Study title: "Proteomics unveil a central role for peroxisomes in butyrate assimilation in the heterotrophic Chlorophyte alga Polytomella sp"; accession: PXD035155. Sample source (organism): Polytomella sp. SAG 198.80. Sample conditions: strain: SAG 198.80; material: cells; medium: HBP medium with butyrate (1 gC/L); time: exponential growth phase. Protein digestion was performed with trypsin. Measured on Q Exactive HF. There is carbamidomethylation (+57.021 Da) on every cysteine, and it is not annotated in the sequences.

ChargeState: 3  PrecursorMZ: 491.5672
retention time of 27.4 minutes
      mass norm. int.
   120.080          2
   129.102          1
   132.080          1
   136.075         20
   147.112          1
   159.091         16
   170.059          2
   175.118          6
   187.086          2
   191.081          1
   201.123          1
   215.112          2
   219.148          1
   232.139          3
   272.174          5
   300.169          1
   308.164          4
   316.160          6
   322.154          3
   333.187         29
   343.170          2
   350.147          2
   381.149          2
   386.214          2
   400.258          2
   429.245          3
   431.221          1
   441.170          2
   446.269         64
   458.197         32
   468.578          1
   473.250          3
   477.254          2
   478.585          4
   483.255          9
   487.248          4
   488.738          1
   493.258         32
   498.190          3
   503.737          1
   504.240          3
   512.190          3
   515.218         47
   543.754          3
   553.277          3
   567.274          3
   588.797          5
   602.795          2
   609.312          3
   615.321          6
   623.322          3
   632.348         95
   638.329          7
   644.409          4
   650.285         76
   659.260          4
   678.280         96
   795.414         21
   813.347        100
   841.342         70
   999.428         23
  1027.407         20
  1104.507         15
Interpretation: RDADGYYWITGR 99%
Precursor error: -3.2 ppm
Explained intensity: 80%
Source protein: acetate--CoA ligase (A6XGS5)
Protein positions: 96-107
What each peak is:
136.075  immonium Y
159.091  immonium W
175.118  y1
215.112  y2-NH3
232.139  y2
272.174  internal WI-CO
300.169  internal WI
308.164  y5-NH3++
316.160  y3-NH3
322.154  internal YW-CO
333.187  y3
343.170  b3
350.147  internal YW
429.245  y4-NH3
441.170  b4-NH3
446.269  y4
458.197  b4
498.190  b5-NH3
515.218  b5
615.321  y5-NH3
632.348  y5
650.285  y11-NH3++
678.280  b6
795.414  y6
813.347  a7
841.342  b7